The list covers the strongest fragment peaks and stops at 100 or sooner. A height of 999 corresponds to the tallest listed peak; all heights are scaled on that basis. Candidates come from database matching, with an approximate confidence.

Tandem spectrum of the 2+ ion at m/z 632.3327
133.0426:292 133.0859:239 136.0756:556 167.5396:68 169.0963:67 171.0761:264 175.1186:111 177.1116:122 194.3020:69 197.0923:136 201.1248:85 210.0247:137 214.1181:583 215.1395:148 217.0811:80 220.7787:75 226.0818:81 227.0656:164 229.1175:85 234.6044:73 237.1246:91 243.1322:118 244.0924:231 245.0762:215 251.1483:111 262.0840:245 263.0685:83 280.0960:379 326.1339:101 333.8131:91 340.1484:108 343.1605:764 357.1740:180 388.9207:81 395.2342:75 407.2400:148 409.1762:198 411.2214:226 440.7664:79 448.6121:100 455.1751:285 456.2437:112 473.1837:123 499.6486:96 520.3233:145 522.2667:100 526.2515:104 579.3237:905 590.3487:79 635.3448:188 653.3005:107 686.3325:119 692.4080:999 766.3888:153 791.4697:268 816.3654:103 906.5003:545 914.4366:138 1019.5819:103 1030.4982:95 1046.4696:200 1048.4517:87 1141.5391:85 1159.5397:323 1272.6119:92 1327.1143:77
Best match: EDLDVLGLSFR
Estimated confidence: 0.99
Mods: none
Elemental formula: C56H90N14O19
Theoretical neutral mass: 1262.6507 Da
Precursor mass error: +0.1 ppm
Share of listed intensity explained: 31%
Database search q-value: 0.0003
Measured neutral mass: 1262.651 Da
Ion assignments: 175.1186 is y1, 217.0811 is a2, 227.0656 is b2-H2O, 245.0762 is b2, 340.1484 is b3-H2O, 455.1751 is b4-H2O, 473.1837 is b4, 579.3237 is y5, 692.4080 is y6, 791.4697 is y7, 906.5003 is y8, 1019.5819 is y9

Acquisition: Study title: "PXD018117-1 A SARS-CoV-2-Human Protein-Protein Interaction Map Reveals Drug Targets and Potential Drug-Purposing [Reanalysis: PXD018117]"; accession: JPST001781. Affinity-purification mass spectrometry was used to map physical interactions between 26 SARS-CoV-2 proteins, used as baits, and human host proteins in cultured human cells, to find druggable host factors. The enzyme used for digestion was trypsin. These spectra were measured on Q Exactive Plus.